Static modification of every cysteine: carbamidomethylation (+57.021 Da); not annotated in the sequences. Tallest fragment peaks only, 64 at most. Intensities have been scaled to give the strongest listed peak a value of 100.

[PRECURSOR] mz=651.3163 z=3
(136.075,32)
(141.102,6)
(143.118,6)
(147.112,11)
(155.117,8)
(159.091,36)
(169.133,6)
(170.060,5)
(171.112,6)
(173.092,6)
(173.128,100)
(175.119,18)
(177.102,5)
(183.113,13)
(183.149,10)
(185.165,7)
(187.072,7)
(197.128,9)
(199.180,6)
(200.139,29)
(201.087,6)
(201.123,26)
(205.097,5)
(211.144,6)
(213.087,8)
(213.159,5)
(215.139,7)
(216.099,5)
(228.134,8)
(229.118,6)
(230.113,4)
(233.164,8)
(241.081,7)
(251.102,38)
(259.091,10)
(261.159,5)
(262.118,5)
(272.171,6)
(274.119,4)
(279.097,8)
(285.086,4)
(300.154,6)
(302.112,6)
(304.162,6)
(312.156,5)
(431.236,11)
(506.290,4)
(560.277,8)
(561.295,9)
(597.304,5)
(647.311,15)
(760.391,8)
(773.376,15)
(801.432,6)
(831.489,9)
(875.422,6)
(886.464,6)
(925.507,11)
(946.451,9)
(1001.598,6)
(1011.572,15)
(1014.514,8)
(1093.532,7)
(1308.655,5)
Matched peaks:
251.102: a2
136.075: Y immonium
175.119: y1
773.376: y6
561.295: y4
1014.514: y8
279.097: b2
886.464: y7
304.162: y2
300.154: GEI internal
Interpretation: DYGEIFNVQLPDKEER
Estimated probability: 90%
Chemical formula: C86H130N22O30 | Mass error: -2.7 ppm | Intensity explained: 21%

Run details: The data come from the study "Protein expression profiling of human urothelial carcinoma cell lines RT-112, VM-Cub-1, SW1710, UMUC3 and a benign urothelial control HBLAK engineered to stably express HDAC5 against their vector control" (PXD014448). Sample from Homo sapiens. Conditions of this sample: strain: UM-UC-3; material: cultured cells; genotype: empty vector control; health: urothelial carcinoma; medium: DMEM GlutaMAX with 10% fetal calf serum. Cleavage enzyme: trypsin. Fragment spectra were generated by HCD and measured on Q Exactive.